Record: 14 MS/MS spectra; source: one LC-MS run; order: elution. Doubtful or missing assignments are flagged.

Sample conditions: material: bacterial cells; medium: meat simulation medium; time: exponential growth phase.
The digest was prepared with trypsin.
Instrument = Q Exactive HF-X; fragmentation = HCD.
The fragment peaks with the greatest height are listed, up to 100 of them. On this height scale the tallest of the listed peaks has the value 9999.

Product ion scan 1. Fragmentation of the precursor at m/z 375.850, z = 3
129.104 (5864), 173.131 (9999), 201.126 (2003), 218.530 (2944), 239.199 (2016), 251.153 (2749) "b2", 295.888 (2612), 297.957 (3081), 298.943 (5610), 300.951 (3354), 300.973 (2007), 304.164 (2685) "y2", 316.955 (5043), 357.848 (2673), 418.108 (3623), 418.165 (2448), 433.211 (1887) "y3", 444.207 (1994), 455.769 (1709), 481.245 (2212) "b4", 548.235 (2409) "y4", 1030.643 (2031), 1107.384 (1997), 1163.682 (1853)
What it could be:
1) IHETPDEER (confidence 0.90)

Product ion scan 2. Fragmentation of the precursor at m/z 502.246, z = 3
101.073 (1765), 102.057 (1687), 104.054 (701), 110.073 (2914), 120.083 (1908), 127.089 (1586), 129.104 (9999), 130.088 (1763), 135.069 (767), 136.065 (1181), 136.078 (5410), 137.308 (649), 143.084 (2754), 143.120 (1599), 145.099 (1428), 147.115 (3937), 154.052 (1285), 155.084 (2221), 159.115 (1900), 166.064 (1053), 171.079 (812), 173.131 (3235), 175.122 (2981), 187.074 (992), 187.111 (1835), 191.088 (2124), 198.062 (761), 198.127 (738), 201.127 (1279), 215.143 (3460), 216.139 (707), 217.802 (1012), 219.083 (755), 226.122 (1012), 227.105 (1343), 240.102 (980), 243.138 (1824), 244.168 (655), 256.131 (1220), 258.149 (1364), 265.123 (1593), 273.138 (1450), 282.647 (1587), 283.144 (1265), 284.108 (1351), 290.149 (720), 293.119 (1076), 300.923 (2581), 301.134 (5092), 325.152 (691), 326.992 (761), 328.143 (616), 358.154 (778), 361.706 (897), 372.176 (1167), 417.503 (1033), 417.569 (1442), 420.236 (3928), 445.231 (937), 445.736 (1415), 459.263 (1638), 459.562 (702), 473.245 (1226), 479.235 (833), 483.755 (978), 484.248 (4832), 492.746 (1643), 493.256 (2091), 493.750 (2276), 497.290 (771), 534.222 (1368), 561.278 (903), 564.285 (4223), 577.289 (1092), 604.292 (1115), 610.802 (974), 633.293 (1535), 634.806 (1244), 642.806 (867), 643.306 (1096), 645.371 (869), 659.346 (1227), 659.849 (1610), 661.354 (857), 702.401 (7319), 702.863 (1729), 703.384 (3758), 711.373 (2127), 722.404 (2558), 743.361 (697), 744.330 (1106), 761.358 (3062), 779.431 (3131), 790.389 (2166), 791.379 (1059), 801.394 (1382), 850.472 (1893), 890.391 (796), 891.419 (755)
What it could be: none found

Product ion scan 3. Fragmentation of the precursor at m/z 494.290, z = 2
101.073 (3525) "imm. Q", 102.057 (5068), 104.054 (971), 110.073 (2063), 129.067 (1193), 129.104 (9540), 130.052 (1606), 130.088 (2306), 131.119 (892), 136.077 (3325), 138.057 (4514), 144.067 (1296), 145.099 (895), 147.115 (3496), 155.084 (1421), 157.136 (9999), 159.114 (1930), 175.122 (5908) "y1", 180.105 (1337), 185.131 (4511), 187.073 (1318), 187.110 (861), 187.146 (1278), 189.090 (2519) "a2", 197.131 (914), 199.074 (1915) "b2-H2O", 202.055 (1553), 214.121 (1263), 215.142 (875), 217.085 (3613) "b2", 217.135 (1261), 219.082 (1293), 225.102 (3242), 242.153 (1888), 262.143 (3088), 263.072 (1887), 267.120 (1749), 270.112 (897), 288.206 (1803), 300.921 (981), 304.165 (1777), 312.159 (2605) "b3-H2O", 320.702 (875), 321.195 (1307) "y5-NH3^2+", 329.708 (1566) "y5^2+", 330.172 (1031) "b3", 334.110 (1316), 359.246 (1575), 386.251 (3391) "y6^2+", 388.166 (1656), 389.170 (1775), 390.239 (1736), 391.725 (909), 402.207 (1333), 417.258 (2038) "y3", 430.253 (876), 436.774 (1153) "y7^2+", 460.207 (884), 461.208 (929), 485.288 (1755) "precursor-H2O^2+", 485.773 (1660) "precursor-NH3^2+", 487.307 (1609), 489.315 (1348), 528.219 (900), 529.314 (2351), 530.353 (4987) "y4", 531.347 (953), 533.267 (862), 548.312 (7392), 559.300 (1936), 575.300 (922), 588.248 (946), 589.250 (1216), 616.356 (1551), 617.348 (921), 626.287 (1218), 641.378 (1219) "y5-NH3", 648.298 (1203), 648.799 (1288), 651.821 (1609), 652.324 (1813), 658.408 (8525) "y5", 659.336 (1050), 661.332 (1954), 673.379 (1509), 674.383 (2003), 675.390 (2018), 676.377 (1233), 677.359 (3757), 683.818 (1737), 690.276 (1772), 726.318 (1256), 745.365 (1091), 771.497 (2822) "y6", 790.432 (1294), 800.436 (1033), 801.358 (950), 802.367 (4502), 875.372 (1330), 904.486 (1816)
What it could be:
1) DTIQINKR (confidence 0.65)
Likely also present: IAM[+15.9949]DENLEGTKDK [z=3] - y1 at 147.115; b2 at 185.131; y2 at 262.143; y3 at 390.239; y5 at 548.312; y6 at 677.359; y8 at 904.486

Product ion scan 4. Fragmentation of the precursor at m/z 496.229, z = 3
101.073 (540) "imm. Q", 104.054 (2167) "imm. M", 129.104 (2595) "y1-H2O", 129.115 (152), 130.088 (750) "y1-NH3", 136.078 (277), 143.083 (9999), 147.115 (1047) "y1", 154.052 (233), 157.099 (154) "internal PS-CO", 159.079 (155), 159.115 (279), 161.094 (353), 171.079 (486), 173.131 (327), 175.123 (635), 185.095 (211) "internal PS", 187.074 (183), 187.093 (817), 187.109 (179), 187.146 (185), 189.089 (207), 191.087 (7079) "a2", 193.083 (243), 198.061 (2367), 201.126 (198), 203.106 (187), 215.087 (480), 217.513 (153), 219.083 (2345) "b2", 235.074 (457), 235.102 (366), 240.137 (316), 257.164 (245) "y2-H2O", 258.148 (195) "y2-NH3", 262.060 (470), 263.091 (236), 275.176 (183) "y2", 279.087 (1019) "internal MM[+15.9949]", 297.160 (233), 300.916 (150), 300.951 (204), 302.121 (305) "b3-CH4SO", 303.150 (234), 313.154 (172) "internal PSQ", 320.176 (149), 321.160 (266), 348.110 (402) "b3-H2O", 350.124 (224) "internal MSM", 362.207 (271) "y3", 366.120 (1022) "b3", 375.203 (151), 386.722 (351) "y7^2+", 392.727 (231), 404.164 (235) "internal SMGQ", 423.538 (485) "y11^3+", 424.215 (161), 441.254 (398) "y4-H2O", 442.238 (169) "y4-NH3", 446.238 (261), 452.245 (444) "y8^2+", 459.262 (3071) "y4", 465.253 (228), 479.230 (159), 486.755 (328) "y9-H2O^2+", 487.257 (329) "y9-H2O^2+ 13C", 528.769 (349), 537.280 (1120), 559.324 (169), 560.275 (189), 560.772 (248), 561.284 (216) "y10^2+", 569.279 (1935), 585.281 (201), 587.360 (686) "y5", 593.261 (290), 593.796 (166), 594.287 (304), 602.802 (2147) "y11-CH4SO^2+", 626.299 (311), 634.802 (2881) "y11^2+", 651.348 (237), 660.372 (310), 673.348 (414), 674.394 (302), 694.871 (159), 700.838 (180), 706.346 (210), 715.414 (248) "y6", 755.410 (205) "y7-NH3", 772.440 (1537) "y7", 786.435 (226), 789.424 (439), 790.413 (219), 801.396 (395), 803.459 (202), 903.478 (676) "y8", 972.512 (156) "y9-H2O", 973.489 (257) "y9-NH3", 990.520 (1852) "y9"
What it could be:
1) SMM[+15.9949]MSMGQKPSQK (confidence 0.75)
2) SMMM[+15.9949]SMGQKPSQK (confidence 0.20)
Likely also present: TTETIAAER [z=2] - y1 at 175.123; b2 at 203.106; y3 at 375.203; y4 at 446.238; y5 at 559.324; y6 at 660.372; y7 at 789.424

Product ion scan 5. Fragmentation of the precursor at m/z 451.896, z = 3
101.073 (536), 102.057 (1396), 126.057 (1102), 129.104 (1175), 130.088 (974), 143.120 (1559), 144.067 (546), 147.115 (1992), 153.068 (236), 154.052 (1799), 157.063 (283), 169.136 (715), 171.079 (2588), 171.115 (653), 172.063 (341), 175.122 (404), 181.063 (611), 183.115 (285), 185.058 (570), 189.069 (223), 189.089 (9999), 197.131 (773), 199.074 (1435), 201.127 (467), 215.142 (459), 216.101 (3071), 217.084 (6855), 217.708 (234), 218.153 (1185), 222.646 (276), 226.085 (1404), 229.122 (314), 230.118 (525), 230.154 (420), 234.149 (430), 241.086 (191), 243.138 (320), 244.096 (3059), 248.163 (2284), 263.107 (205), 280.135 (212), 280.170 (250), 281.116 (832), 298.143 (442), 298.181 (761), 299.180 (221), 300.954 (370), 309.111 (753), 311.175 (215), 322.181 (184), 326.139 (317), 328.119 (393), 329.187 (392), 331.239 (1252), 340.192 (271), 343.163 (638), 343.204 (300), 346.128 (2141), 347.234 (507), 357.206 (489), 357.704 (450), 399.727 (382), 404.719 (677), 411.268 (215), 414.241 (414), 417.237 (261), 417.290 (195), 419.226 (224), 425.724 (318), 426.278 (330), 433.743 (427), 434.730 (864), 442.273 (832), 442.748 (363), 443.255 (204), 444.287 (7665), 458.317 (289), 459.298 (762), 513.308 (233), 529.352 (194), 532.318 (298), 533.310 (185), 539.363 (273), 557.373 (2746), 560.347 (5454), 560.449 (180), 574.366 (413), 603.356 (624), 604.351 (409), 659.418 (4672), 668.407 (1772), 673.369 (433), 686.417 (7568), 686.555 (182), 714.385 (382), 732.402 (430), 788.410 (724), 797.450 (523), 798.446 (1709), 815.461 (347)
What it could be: unknown

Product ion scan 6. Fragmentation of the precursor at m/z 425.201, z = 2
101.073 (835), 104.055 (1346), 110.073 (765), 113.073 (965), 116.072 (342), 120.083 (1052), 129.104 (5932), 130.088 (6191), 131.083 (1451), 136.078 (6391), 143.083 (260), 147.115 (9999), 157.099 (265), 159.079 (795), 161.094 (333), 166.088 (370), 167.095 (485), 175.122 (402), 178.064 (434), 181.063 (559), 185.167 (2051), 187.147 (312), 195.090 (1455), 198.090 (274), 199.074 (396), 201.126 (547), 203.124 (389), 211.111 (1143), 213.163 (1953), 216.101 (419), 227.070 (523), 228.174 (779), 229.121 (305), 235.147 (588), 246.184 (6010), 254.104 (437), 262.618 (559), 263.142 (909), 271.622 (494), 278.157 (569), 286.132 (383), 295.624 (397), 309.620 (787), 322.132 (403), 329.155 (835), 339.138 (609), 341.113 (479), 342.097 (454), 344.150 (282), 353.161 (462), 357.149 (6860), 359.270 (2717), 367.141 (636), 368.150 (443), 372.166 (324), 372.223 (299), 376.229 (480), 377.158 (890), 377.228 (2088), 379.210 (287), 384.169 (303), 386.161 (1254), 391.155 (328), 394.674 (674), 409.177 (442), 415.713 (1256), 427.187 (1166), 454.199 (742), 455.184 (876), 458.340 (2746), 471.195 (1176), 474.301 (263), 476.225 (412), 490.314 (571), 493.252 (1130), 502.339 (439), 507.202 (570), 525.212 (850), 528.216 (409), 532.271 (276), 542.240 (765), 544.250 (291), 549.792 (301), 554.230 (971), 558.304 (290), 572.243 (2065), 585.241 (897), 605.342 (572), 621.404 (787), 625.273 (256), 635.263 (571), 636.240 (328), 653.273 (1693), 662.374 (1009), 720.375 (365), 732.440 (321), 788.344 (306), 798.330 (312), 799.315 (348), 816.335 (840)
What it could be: none found

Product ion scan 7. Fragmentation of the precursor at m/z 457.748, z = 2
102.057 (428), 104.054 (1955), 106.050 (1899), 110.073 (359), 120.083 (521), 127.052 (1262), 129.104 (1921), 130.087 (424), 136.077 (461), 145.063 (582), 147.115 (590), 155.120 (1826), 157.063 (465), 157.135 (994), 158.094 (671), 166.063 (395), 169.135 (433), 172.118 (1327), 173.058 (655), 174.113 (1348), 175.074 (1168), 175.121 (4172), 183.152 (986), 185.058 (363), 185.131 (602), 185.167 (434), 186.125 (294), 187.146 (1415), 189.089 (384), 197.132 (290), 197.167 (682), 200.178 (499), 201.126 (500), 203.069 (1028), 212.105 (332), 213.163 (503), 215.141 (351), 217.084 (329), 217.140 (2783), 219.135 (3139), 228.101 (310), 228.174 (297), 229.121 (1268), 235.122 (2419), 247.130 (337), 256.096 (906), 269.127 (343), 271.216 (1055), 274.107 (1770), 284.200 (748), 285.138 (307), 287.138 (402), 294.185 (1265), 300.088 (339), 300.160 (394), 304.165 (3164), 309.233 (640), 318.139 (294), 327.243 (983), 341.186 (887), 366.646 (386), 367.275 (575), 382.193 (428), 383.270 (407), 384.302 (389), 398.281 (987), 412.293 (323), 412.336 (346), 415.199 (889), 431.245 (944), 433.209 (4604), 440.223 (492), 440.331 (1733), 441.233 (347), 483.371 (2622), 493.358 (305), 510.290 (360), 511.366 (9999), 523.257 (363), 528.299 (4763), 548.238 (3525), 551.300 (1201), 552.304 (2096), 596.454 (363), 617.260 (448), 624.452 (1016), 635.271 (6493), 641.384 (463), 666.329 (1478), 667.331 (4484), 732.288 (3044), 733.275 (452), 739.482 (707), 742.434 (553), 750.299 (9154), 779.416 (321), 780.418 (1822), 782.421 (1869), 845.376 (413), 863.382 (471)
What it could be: no peptide assigned

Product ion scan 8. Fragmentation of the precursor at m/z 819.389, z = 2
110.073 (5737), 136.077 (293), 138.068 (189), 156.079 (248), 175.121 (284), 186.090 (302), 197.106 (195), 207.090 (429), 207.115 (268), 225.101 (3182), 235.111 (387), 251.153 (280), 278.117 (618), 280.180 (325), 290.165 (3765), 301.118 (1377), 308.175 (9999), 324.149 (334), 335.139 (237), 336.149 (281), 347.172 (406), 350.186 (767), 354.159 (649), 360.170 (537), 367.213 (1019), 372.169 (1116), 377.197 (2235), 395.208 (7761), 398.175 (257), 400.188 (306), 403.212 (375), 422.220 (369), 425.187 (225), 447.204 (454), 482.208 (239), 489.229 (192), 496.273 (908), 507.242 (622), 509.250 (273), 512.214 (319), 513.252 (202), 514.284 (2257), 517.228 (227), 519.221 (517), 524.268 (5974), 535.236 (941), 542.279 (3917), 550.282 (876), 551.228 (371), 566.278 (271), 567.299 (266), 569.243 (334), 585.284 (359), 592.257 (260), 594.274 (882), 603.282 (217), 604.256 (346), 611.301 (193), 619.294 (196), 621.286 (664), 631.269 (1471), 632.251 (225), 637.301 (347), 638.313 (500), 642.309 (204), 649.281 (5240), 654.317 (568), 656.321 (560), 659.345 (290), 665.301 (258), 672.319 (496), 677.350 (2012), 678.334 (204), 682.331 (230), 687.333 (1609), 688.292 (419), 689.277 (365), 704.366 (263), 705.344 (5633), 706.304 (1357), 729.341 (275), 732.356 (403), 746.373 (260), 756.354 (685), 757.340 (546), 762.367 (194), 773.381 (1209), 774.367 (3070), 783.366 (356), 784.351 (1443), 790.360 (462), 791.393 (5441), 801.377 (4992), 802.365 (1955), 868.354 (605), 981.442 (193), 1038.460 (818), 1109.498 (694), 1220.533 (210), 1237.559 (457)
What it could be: unidentified

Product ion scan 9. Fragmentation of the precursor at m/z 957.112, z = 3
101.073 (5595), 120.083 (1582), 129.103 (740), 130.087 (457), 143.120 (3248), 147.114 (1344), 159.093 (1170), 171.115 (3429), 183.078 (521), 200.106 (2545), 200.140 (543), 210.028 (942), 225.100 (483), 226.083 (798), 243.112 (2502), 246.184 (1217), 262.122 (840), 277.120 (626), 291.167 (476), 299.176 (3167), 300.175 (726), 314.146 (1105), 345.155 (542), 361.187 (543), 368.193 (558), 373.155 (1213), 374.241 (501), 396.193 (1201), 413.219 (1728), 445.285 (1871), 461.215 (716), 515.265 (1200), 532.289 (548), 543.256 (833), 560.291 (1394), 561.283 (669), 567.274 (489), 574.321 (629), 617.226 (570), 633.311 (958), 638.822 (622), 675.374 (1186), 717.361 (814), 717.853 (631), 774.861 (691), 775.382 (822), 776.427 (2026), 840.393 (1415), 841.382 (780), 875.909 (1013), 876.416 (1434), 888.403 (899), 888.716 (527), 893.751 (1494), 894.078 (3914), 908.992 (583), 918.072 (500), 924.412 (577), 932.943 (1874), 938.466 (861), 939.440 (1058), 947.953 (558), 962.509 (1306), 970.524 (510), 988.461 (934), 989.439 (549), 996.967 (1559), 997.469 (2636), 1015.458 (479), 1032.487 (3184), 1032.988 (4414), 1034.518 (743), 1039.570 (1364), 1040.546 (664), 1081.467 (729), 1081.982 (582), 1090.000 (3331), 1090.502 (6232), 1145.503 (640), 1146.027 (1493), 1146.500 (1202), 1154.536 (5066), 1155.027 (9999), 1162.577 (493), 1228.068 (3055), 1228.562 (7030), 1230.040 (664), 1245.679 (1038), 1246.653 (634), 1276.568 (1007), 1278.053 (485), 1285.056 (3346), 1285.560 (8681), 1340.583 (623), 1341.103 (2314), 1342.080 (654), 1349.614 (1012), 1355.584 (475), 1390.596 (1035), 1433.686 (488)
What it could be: not identified

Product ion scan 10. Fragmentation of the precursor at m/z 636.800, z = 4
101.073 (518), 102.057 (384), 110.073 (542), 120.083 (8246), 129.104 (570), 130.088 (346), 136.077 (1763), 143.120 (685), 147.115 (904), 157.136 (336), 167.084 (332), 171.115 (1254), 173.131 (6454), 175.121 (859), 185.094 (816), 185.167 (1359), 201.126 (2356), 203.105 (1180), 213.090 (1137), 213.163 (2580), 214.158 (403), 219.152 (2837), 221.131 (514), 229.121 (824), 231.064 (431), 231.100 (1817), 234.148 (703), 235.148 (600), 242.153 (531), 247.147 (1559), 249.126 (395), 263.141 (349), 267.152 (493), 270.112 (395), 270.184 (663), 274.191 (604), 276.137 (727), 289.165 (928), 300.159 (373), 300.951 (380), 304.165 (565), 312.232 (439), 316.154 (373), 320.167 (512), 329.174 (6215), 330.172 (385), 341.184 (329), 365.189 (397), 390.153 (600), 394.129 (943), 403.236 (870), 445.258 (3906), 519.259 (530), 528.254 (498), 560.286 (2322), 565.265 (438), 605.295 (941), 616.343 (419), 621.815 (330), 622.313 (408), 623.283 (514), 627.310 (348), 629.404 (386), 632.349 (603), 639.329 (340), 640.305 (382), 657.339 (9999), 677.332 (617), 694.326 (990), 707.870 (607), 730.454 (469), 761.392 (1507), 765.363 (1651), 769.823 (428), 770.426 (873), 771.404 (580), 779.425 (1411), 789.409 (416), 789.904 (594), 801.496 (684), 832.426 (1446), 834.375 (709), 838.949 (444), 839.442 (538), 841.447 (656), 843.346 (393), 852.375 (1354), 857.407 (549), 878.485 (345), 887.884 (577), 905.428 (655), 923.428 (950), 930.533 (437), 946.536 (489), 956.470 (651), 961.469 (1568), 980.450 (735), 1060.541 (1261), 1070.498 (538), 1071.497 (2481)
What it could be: no confident match

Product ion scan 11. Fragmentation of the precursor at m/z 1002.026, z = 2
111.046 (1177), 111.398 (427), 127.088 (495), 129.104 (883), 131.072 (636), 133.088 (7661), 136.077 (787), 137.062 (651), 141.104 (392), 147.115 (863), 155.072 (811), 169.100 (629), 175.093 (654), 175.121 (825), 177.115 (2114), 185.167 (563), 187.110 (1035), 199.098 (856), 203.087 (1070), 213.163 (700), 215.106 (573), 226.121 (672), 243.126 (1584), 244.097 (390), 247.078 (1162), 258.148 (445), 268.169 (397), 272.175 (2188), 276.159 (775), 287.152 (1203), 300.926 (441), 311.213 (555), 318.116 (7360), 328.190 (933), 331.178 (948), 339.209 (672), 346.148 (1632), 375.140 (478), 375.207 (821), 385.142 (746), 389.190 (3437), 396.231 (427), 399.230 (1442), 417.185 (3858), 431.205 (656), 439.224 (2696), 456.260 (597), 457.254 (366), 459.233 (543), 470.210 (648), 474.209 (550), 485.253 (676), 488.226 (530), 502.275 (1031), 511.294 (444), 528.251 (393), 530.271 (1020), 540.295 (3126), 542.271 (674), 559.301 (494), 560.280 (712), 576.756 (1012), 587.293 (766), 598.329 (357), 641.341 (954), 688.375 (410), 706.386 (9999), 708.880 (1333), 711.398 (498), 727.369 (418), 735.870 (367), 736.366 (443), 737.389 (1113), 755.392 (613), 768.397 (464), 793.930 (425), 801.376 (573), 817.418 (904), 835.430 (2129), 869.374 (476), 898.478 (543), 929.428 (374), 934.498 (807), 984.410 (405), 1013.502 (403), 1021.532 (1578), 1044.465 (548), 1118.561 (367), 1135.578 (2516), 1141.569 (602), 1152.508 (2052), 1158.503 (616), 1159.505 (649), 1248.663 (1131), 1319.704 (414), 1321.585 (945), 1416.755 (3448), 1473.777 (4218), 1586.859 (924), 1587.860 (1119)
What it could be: unknown

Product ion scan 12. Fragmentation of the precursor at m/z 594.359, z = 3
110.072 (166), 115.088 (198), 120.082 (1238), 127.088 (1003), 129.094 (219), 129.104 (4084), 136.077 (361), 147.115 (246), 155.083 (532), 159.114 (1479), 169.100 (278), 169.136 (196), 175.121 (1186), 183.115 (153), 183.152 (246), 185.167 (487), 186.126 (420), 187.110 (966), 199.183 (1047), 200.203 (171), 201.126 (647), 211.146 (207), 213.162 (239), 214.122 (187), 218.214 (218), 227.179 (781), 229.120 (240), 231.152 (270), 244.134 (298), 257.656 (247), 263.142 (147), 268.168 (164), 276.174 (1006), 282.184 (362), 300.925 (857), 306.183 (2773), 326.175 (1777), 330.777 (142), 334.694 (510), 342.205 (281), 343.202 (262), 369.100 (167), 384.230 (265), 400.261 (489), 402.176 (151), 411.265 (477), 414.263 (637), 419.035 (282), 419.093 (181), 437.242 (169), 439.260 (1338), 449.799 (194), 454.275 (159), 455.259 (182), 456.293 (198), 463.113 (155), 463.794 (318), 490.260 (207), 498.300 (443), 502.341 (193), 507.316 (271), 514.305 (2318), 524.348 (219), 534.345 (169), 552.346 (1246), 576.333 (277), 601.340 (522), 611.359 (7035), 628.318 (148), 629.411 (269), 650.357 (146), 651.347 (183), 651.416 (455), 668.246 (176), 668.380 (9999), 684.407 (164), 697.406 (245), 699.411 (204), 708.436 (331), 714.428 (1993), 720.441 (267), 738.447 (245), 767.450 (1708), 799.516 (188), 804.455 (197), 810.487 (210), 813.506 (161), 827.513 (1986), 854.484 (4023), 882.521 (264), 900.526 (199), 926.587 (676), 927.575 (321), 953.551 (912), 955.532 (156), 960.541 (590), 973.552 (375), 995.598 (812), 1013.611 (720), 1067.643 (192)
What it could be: not identified

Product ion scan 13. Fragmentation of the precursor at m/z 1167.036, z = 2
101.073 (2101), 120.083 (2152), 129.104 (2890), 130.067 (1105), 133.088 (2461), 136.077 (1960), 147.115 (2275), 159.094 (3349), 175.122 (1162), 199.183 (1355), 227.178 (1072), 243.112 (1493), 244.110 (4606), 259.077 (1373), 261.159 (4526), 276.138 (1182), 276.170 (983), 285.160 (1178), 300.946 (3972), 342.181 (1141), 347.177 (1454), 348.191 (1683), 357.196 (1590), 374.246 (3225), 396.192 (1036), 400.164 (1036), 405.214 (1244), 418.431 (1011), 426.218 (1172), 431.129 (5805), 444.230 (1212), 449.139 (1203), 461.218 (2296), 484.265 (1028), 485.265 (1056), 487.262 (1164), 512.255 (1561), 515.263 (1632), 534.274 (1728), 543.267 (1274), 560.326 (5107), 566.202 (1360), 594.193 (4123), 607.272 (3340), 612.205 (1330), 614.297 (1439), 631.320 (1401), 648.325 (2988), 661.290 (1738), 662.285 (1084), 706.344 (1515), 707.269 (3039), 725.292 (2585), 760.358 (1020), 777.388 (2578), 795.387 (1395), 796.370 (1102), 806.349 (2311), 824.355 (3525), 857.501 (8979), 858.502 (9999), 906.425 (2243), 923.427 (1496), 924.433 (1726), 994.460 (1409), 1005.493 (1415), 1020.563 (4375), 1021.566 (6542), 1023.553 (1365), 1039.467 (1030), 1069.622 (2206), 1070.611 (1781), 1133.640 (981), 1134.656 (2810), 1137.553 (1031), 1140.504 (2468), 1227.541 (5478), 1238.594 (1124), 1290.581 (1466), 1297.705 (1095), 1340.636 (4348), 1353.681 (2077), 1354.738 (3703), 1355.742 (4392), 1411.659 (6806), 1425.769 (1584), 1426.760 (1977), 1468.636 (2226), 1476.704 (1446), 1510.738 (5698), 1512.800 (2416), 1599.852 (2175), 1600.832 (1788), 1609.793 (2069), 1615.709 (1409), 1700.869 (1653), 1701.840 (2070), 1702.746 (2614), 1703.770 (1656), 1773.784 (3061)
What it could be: no peptide assigned

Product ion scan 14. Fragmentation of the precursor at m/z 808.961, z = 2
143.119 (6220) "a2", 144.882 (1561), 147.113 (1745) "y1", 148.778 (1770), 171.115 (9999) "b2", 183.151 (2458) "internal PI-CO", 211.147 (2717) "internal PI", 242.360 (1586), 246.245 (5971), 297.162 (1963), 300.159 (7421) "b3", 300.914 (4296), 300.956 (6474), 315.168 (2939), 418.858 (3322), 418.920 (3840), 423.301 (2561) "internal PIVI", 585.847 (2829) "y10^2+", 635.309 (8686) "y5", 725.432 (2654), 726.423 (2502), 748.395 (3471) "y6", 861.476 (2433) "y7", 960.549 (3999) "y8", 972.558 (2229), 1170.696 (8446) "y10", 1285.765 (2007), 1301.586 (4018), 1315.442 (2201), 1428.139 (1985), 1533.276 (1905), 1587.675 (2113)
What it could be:
1) GLEFPIVILPEFDK (confidence 0.99)